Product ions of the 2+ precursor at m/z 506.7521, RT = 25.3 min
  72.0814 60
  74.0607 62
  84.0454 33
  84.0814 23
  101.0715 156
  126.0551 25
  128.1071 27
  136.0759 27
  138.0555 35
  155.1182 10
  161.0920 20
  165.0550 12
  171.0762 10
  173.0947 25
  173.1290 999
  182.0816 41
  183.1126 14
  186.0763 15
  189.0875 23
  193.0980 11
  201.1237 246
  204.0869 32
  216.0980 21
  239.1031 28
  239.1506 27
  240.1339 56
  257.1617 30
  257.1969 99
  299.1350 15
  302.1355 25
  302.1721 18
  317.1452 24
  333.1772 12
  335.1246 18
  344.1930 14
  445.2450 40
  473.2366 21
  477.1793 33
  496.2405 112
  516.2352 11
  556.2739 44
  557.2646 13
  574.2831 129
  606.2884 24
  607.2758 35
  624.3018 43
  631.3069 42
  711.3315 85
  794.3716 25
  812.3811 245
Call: TVTSQKEGY
Assignment confidence: very high, 99%
Mods: none; Elemental formula: C43H69N11O17; Share of listed intensity explained: 78%; Bonds covered: 6 of 8; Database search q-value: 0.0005; Neutral mass: 1011.490 Da; Residues whose order the peaks leave open: T1-V2, K6-E7
Interpreted peaks:
182.0816 y1
239.1031 y2
496.2405 y4
624.3018 y5
711.3315 y6
812.3811 y7
201.1237 b2
302.1721 b3
606.2884 y5-H2O
607.2758 y5-NH3
794.3716 y7-H2O
183.1126 b2-H2O
74.0607 a1
173.1290 a2
161.0920 int(TS-CO)
171.0762 int(TS-H2O)
189.0875 int(TS)
216.0980 int(SQ)
257.1617 int(QK)
299.1350 int(TSQ-H2O)
317.1452 int(TSQ)
344.1930 int(SQK)
445.2450 int(TSQK)
473.2366 int(SQKE)
72.0814 imm(V)
84.0454 imm(E-H2O)
84.0814 imm(K-NH3)
101.0715 imm(Q)
136.0759 imm(Y)

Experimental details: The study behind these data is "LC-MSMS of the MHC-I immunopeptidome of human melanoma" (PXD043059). The sample was prepared from Homo sapiens. Sample details: extract: MHC class I immunoprecipitated peptides. The peptides were not produced by a protease digestion step. Instrument for these spectra: orbitrap.